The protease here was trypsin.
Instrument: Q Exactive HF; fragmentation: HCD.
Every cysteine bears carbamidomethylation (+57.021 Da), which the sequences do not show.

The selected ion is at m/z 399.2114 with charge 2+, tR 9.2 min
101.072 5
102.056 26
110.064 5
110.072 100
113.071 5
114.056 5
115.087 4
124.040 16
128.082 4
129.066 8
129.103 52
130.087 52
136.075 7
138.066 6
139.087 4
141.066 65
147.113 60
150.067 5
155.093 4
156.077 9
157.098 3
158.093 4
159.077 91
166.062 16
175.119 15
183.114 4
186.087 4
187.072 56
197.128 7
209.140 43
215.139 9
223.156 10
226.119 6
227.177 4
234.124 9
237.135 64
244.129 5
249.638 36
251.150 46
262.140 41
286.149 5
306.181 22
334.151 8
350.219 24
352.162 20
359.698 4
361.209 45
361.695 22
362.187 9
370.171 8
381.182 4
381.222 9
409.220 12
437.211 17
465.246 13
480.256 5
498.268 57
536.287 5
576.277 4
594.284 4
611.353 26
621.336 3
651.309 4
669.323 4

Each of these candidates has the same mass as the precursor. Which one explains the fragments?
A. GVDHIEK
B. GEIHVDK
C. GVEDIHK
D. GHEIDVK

Candidate B, GEIHVDK. How many b and y ions does each candidate match? 3 for A, 11 for B, 3 for C and 4 for D.

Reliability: very high, 99%
Identified fragments: 102.056 (imm(E)); 110.072 (imm(H)); 129.103 (y1-H2O+); 130.087 (y1-NH3+); 147.113 (y1+); 159.077 (a2+); 187.072 (b2+); 209.140 (int(HV-CO)); 223.156 (int(IH-CO)); 237.135 (int(HV)); 244.129 (y2-H2O+); 249.638 (y4++); 251.150 (int(IH)); 262.140 (y2+); 306.181 (y5++); 350.219 (int(IHV)); 352.162 (int(HVD)); 361.209 (y3+); 361.695 (y6-H2O++); 362.187 (y6-NH3++); 409.220 (a4+); 437.211 (b4+); 465.246 (int(IHVD)); 480.256 (y4-H2O+); 498.268 (y4+); 536.287 (b5+); 611.353 (y5+); 651.309 (b6+)